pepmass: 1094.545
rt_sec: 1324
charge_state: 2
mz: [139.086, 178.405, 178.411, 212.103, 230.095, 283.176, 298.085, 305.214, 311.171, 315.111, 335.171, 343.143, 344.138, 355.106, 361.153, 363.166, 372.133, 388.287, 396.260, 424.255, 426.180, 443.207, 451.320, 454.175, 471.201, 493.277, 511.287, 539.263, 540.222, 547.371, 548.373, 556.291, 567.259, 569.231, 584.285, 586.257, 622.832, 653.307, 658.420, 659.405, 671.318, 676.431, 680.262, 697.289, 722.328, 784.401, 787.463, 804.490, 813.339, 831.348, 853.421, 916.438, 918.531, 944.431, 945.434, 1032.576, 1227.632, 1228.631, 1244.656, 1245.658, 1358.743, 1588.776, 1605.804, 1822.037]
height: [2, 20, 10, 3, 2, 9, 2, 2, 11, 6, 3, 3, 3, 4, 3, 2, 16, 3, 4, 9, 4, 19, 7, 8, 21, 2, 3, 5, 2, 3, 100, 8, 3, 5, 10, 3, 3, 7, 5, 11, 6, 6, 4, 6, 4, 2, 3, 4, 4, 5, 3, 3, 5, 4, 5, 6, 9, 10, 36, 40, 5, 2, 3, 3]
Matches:
1. C[Carbamidomethyl]PGGVLSC[Carbamidomethyl]IPDNNQQPK[TMTpro] (0.99)
Modified residues: carbamidomethylation on C1, carbamidomethylation on C8 and a TMTpro tag on K17
Elemental formula: C85[13C]7H151N25[15N]2O30S2
Theoretical neutral mass: 2187.0737 Da
Explained intensity: 77%
Protein match: A-kinase anchor protein 17A (AKAP17A, Q02040)
Position in protein: 542-558
Order taken from the database: C1-G3, P10-D11
Annotation: 548.373 is y2; 1245.658 is y8 isotope; 1244.656 is y8; 471.201 is b5; 443.207 is a5; 372.133 is b4; 311.171 is internal-PGGV; 659.405 is y3-NH3; 584.285 is b6; 1228.631 is y8-NH3 isotope; 424.255 is internal-PGGVL; 1227.632 is y8-NH3; 556.291 is a6; 451.320 is y1; 653.307 is b7-H2O; 697.289 is internal-PDNNQQ; 676.431 is y3; 1032.576 is y6; 315.111 is b3; 671.318 is b7; 658.420 is y3-H2O; 569.231 is internal-PDNNQ; 831.348 is b8; 918.531 is y5; 804.490 is y4; 944.431 is b9; 813.339 is b8-H2O; 622.832 is y8++; 361.153 is internal-LSC[Carbamidomethyl]; 511.287 is internal-PGGVLS; 343.143 is internal-LSC[Carbamidomethyl]-H2O; 212.103 is internal-PGG; 916.438 is a9; 787.463 is y4-NH3; 344.138 is a4; 230.095 is a2; 305.214 is cleaved tag

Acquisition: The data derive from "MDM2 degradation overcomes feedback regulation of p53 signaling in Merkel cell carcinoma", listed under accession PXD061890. The material is from Homo sapiens. Digestion: trypsin. The fragmentation method was HCD, and the measurements were made on Orbitrap Fusion Lumos.